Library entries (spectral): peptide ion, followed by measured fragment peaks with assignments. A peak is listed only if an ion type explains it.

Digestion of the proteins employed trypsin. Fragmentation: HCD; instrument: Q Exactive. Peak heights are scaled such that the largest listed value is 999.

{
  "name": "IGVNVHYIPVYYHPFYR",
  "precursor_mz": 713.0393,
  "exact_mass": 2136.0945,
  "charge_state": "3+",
  "data": [[169.133,101,"int. PV-CO"],[171.112,58,"b2"],[175.119,113,"y1"],[186.123,45,"int. VN-CO"],[197.128,94,"int. PV"],[214.118,55,"int. VN"],[217.133,31,"int. PF-CO"],[235.119,36,"int. HP"],[237.134,47,"int. VH"],[245.128,47,"int. PF"],[270.181,39,"b3"],[271.139,91,"int. GVN"],[273.134,111,"int. HY-CO"],[301.129,247,"int. HY"],[321.155,56,"y2-NH3"],[338.182,42,"y2"],[351.178,92,"int. NVH"],[360.186,122,"y5^2"],[370.207,42,"int. GVNV"],[384.223,79,"b4"],[400.197,55,"int. VHY"],[414.213,96,"int. HYI"],[455.297,40,"a5"],[464.193,39,"int. YYH"],[483.292,34,"b5"],[485.249,51,"y3"],[514.240,58,"int. NVHY"],[523.248,57,"y7^2"],[565.276,79,"y4-NH3"],[582.303,999,"y4"],[592.356,48,"a6"],[620.350,94,"b6"],[621.308,140,"y9^2"],[660.312,39,"int. PVYYH"],[719.361,268,"y5"],[755.418,55,"a7"],[783.413,224,"b7"],[882.424,197,"y6"],[896.497,270,"b8"],[1045.488,211,"y7"],[1092.619,103,"b10"],[1144.555,40,"y8"],[1241.609,350,"y9"],[1255.682,54,"b11"],[1354.693,71,"y10"],[1418.746,51,"b12"],[1517.755,41,"y11"]]
}
Est. probability: 99%

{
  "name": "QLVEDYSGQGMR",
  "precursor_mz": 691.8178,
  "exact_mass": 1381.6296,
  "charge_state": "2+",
  "data": [[101.071,134,"a1"],[102.055,137,"immonium E"],[136.075,778,"immonium Y"],[158.092,113,"y1-NH3"],[161.074,157,"int. GM-CO"],[175.119,589,"y1"],[189.069,230,"int. GM"],[201.123,203,"int. VE-CO"],[214.154,999,"a2"],[223.107,474,"int. YS-CO"],[224.139,623,"b2-H2O"],[225.123,147,"b2-NH3"],[229.118,207,"int. VE"],[242.149,648,"b2"],[251.102,187,"int. YS"],[323.207,173,"b3-H2O"],[324.191,252,"b3-NH3"],[341.217,194,"b3"],[344.144,146,"int. VED"],[363.180,162,"y3"],[548.260,246,"y5"],[567.277,133,"b5-H2O"],[635.290,440,"y6"],[682.815,400,"prec-H2O^2"],[798.354,644,"y7"],[913.380,586,"y8"],[1024.411,143,"y9-H2O"],[1042.423,710,"y9"],[1141.492,788,"y10"]]
}
Est. probability: 90%

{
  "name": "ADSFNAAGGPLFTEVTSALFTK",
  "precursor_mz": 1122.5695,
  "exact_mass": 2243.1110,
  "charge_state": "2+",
  "data": [[183.149,107,"int. PL-CO"],[186.087,215,"int. NA"],[187.071,162,"b2"],[201.124,85,"int. VT"],[207.113,254,"int. SF-CO"],[211.144,90,"int. PL"],[212.103,105,"int. GGP"],[235.108,155,"int. SF"],[248.161,256,"y2"],[256.093,219,"b3-H2O"],[257.124,166,"int. NAA"],[262.118,174,"int. FN"],[274.103,286,"b3"],[333.156,139,"int. FNA"],[349.151,225,"int. SFN"],[395.229,356,"y3"],[403.160,143,"b4-H2O"],[420.188,203,"int. SFNA"],[508.313,239,"y4"],[517.204,89,"b5-H2O"],[518.188,272,"b5-NH3"],[535.216,200,"b5"],[579.351,132,"y5"],[588.241,143,"b6-H2O"],[589.225,205,"b6-NH3"],[606.252,358,"b6"],[660.262,150,"b7-NH3"],[666.383,282,"y6"],[677.290,170,"b7"],[767.430,399,"y7"],[791.331,85,"b9"],[866.501,205,"y8"],[995.540,191,"y9"],[1096.589,446,"y10"],[1243.659,304,"y11"],[1453.794,590,"y13"],[1510.817,419,"y14"],[1549.825,95,"y15-H2O"],[1567.838,999,"y15"],[1638.875,654,"y16"],[1709.912,221,"y17"],[1823.954,92,"y18"]]
}
Est. probability: 99%

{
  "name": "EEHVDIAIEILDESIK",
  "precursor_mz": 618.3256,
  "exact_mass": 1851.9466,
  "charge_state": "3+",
  "data": [[129.102,108,"y1-H2O"],[130.086,98,"y1-NH3"],[147.113,193,"y1"],[157.133,81,"int. IA-CO"],[173.128,56,"int. SI-CO"],[185.128,43,"int. IA"],[199.180,88,"int. IL-CO"],[201.123,75,"int. SI"],[215.139,202,"int. IE-CO"],[217.082,53,"int. ES"],[227.175,38,"int. IL"],[229.118,104,"int. DI"],[237.134,38,"int. HV"],[243.134,218,"int. IE"],[245.077,90,"int. DE"],[260.197,108,"y2"],[314.098,141,"int. DES-H2O"],[332.108,121,"int. DES"],[342.202,42,"int. ILD"],[347.229,192,"y3"],[352.161,65,"int. HVD"],[352.695,42,"y6^2"],[358.160,60,"int. LDE"],[378.141,113,"b3-H2O"],[396.151,238,"b3"],[445.193,89,"int. LDES"],[458.261,85,"y4-H2O"],[476.272,245,"y4"],[477.209,56,"b4-H2O"],[495.220,141,"b4"],[591.298,535,"y5"],[592.236,208,"b5-H2O"],[610.246,364,"b5"],[704.382,744,"y6"],[705.319,107,"b6-H2O"],[723.330,464,"b6"],[766.372,76,"a7"],[776.356,151,"b7-H2O"],[794.367,999,"b7"],[817.466,484,"y7"],[907.451,231,"b8"],[928.497,126,"y8-H2O"],[946.509,410,"y8"],[1018.483,42,"b9-H2O"],[1036.494,282,"b9"],[1059.594,64,"y9"]]
}
Est. probability: 99%